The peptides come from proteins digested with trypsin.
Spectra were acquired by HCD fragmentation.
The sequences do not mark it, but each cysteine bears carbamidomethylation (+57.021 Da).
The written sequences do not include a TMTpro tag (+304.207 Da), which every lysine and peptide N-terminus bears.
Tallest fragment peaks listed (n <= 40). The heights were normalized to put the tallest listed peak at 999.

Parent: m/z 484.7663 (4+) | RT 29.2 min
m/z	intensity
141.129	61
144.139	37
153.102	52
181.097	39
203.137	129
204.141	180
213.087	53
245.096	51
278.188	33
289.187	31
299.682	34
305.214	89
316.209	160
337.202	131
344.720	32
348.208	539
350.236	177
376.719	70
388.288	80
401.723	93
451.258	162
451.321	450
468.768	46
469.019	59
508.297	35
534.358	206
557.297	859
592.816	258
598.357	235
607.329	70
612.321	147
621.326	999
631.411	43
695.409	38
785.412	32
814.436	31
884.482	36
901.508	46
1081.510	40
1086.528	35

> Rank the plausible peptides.
RPDEVPDAGPM[+15.9949]K
Certainty: 0.99

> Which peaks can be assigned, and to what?
213.087 is PD internal, 245.096 is PM[+15.9949] internal, 299.682 is y2(2+), 305.214 is cleaved tag, 316.209 is y3-CH4SO(2+), 337.202 is b3(2+), 344.720 is y4-CH4SO(2+), 348.208 is y3(2+), 376.719 is y4(2+), 401.723 is b4(2+), 451.258 is b5(2+), 451.321 is y1, 468.768 is precursor-CH4SO(4+), 469.019 is precursor-CH4SO(4+) M+1, 534.358 is y2-CH4SO, 557.297 is b7(2+), 592.816 is b8(2+), 598.357 is y2, 612.321 is b9-H2O(2+), 621.326 is b9(2+), 631.411 is y3-CH4SO, 695.409 is y3, 785.412 is b4-NH3, 884.482 is b5-NH3, 901.508 is b5

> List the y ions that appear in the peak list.
y1, y2, y3 and y4.